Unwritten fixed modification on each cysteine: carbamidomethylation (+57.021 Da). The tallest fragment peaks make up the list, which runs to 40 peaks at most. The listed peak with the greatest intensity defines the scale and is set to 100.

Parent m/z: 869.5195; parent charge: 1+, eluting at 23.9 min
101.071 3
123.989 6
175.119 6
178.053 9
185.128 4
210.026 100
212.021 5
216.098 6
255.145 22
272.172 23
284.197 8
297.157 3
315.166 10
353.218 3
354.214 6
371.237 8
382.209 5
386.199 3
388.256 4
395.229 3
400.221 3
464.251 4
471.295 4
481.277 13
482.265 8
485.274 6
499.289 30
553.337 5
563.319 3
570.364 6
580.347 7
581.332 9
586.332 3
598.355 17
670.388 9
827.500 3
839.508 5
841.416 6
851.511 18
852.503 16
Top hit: LAVSQVPR - 0.99
Modified residues: none; Mass error: -1.0 ppm; Explained intensity: 46%; Cleavages seen: 5 of 7; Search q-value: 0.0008; Protein match: Transketolase (Tkt, P40142); Taxon: Mus musculus; Residues whose order the peaks leave open: L1-A2, S4-Q5
Interpreted peaks:
101.071 3 immonium Q
123.989 6 n/a
175.119 6 y1
178.053 9 n/a
185.128 4 b2
210.026 100 n/a
212.021 5 n/a
216.098 6 internal SQ
255.145 22 n/a
272.172 23 y2
284.197 8 b3
297.157 3 internal VSQ-H2O
315.166 10 internal VSQ
353.218 3 b4-H2O
354.214 6 n/a
371.237 8 y3
382.209 5 n/a
386.199 3 n/a
388.256 4 n/a
395.229 3 n/a
400.221 3 n/a
464.251 4 n/a
471.295 4 a5
481.277 13 b5-H2O
482.265 8 b5-NH3
485.274 6 n/a
499.289 30 b5
553.337 5 n/a
563.319 3 n/a
570.364 6 a6
580.347 7 b6-H2O
581.332 9 b6-NH3
586.332 3 y5
598.355 17 b6
670.388 9 n/a
827.500 3 n/a
839.508 5 n/a
841.416 6 n/a
851.511 18 precursor-H2O
852.503 16 n/a

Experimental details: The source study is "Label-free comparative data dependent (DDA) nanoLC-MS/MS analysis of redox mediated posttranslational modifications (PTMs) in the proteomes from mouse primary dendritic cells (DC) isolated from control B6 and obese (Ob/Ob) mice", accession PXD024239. This one is from Mus musculus. The study asks whether obesity and type 2 diabetes-like metabolic conditions increase glycation, glycoxidation and carbonylation of proteins in antigen presenting cells. Dendritic cells were isolated from leptin-deficient Ob/Ob mice and age-matched C57BL/6 controls in biological triplicates, and label-free bottom-up proteomics mapped redox-mediated post-translational modifications. Enzyme used for proteolysis: trypsin. Instrument of acquisition: Q Exactive HF.